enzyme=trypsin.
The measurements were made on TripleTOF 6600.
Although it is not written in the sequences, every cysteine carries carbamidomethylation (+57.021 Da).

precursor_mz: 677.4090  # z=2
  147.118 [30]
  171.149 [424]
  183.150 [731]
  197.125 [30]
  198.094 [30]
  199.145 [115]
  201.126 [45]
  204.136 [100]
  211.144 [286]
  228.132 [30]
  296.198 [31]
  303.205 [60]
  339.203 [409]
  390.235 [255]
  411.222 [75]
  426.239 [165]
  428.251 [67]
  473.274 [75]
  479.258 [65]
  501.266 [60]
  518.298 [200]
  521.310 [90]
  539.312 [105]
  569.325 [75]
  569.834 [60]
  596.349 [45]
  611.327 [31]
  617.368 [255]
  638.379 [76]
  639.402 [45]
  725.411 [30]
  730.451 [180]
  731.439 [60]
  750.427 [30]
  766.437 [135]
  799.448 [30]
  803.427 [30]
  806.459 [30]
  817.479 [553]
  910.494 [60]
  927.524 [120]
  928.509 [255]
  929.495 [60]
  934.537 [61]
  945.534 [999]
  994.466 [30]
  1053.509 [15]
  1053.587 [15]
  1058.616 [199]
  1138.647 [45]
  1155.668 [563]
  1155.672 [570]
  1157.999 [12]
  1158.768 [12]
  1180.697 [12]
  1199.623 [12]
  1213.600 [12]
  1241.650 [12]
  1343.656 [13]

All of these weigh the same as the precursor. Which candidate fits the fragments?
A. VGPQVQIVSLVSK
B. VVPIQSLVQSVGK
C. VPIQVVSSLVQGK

The answer is VVPIQSLVQSVGK, option B.

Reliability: 99%
Peaks accounted for: y2 = 204.14; y3 = 303.21; y4 = 390.24; y5 = 518.30; y6 = 617.37; y7 = 730.45; y8 = 817.48; y9 = 945.53; y9++ = 473.27; y10 = 1058.62; y11 = 1155.67; b2 = 199.15; b3 = 296.20; y5-NH3 = 501.27; y9-H2O = 927.52; y9-NH3 = 928.51; y10-NH3++ = 521.31; y11-NH3 = 1138.65; y11-H2O++ = 569.33; y11-NH3++ = 569.83; a2 = 171.15; internal PI-CO = 183.15; internal PI = 211.14; internal PIQ = 339.20; internal PIQS = 426.24; internal QSLV = 428.25